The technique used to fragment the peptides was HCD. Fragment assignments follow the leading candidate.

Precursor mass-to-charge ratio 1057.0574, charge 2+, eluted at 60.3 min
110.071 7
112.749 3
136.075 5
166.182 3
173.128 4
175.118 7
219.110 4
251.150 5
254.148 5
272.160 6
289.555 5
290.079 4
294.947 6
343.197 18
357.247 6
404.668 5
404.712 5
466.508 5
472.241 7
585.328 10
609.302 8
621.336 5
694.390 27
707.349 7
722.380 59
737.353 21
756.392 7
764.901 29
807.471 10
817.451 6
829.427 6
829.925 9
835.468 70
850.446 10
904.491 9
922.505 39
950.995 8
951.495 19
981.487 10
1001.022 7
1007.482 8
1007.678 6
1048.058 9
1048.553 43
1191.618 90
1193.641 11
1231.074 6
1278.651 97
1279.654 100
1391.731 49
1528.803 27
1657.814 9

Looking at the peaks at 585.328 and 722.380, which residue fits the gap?
gap=137.052; residue=histidine (H); residue mass=137.059

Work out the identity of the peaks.
110.071 is immonium H, 175.118 is y1, 251.150 is internal HL, 254.148 is b3-H2O, 272.160 is b3, 343.197 is internal TGLA, 585.328 is b6, 694.390 is a7, 722.380 is b7, 737.353 is y6, 756.392 is y13-NH3(2+), 764.901 is y13(2+), 807.471 is a8, 817.451 is b8-H2O, 829.427 is y14(2+), 829.925 is y14(2+) 13C, 835.468 is b8, 850.446 is y7, 904.491 is b9-H2O, 922.505 is b9, 981.487 is y8, 1048.058 is p-H2O(2+), 1048.553 is p-NH3(2+), 1191.618 is y10, 1278.651 is y11, 1279.654 is y11 13C, 1391.731 is y12, 1528.803 is y13, 1657.814 is y14

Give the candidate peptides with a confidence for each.
ITGLAEHLSPLMLSTSWTR (confidence 0.98)

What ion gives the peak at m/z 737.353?
Identity of m/z 737.353: y6 - the last 6 residues (STSWTR), charge 1+.

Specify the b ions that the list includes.
b3, b6, b7, b8 and b9.

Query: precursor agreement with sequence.
With a calculated m/z of 1057.0592, the error comes to -1.7 ppm.

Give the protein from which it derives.
Lysosomal alpha-glucosidase (GAA, P10253), residues 257 to 275.